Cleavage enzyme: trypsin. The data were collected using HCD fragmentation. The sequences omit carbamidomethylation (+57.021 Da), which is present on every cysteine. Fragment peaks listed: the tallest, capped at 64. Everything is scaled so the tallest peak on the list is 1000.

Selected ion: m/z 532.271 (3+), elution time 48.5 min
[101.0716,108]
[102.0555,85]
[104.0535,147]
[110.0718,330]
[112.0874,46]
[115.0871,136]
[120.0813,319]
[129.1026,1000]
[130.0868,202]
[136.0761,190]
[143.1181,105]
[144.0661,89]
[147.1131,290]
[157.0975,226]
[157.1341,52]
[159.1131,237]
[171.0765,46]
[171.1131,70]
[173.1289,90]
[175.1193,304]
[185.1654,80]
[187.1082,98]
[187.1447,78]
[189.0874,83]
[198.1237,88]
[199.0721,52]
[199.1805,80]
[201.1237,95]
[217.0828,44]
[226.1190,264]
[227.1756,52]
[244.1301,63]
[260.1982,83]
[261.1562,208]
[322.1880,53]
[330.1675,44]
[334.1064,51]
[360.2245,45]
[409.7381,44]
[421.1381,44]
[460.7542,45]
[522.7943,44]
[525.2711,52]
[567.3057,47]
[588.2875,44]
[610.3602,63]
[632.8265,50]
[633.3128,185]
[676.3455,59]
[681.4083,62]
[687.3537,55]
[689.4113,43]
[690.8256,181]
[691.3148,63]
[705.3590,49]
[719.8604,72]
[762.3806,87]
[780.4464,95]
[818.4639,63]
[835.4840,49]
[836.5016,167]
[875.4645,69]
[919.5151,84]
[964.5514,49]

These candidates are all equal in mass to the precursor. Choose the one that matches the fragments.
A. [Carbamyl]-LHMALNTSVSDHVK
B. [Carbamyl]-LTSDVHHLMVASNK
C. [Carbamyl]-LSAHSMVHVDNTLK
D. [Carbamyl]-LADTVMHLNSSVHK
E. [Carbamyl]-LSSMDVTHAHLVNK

Candidate E, [Carbamyl]-LSSMDVTHAHLVNK. A count of matched b and y ions gives 3 for A, 4 for B, 6 for C, 3 for D and 13 for E.

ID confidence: firm, 99%
Fragment ions: {"129.1026": "a(1)", "110.0718": "imm(H)", "147.1131": "y(1)", "226.1190": "b(2)-H2O", "157.0975": "b(1)", "261.1562": "y(2)", "130.0868": "y(1)-NH3", "104.0535": "imm(M)", "201.1237": "int. VT", "173.1289": "int. VT-CO", "919.5151": "y(8)", "719.8604": "y(13)^2+", "244.1301": "b(2)", "818.4639": "y(7)", "681.4083": "y(6)", "676.3455": "y(12)^2+", "322.1880": "int. AHL", "334.1064": "int. SMD", "632.8265": "y(11)^2+", "567.3057": "y(10)^2+", "360.2245": "y(3)", "421.1381": "int. SSMD", "409.7381": "y(7)^2+"}